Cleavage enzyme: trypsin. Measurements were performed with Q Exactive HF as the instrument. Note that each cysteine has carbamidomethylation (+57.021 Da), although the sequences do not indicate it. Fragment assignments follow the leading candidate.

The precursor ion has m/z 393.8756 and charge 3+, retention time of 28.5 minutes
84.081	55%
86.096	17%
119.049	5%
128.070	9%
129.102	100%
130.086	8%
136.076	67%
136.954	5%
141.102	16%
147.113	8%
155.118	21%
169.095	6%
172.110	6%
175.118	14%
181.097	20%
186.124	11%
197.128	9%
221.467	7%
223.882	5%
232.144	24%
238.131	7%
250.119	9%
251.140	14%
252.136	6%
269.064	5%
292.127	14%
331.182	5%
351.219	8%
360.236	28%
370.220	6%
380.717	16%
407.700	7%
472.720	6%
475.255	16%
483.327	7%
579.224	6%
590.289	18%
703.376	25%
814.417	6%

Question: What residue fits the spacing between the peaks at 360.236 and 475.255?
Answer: Observed 115.019, residue mass 115.027, matched to aspartate (D).

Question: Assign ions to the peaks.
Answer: y1 = 175.118; y2 = 232.144; y3 = 360.236; y4 = 475.255; y4^2+ = 238.131; y5 = 590.289; y6 = 703.376; b2 = 186.124; y3-NH3^2+ = 172.110; y7-NH3 = 814.417; y7-NH3^2+ = 407.700; b2-NH3 = 169.095; b3-H2O = 331.182; internal YQ = 292.127; Imm-K-NH3 = 84.081; Imm-L/I = 86.096; Imm-Y = 136.076

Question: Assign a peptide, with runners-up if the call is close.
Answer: GKYQLDDKGR - 0.99